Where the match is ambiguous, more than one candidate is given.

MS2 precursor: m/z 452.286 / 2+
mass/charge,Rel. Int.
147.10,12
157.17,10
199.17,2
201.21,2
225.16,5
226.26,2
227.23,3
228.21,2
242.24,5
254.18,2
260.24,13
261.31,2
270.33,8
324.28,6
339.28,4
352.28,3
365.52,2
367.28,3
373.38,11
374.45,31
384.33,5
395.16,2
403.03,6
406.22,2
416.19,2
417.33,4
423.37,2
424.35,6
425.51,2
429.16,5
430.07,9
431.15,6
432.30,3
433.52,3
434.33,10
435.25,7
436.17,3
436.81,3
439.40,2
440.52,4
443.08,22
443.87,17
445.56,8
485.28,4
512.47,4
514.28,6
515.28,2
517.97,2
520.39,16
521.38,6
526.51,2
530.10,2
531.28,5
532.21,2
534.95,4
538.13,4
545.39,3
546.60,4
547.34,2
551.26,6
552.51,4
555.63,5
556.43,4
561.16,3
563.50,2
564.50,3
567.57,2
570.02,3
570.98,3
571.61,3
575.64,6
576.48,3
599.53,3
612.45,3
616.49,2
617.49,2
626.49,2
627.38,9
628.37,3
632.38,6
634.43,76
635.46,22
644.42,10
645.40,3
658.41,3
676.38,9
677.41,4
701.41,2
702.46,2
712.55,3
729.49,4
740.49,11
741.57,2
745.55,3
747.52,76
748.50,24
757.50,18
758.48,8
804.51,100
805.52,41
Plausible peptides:
  VGINFIIK | 99%
PTMs: none; Monoisotopic mass: 902.5589 Da; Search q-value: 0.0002; Measured neutral mass: 902.557 Da; Stretches of unproven order: none
Peak labels: y1 (147.10) | b2 (157.17) | y2 (260.24) | b3 (270.33) | b4-17 (367.28) | y3 (373.38) | y6^2+ (374.45) | b4 (384.33) | b5-17 (514.28) | b5-17 iso1 (515.28) | y4 (520.39) | y4 iso1 (521.38) | b5 (531.28) | b6-18 (626.49) | b6-17 (627.38) | b6-17 iso1 (628.37) | y5 (634.43) | y5 iso1 (635.46) | b6 (644.42) | b6 iso1 (645.40) | b7-17 (740.49) | b7-17 iso1 (741.57) | y6 (747.52) | y6 iso1 (748.50) | b7 (757.50) | b7 iso1 (758.48) | y7 (804.51) | y7 iso1 (805.52)

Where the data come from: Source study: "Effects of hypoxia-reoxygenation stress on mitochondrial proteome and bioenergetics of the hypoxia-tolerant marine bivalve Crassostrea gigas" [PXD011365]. The sample was taken from Magallana gigas. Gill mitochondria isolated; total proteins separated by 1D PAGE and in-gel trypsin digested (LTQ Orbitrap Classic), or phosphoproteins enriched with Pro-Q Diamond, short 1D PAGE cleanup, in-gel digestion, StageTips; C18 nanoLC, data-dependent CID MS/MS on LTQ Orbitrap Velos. Sample conditions: material: gill mitochondria; extract: phosphoprotein-enriched mitochondrial proteins. Digestion of the proteins employed trypsin. The fragment scans are low resolution (about ±0.5 m/z).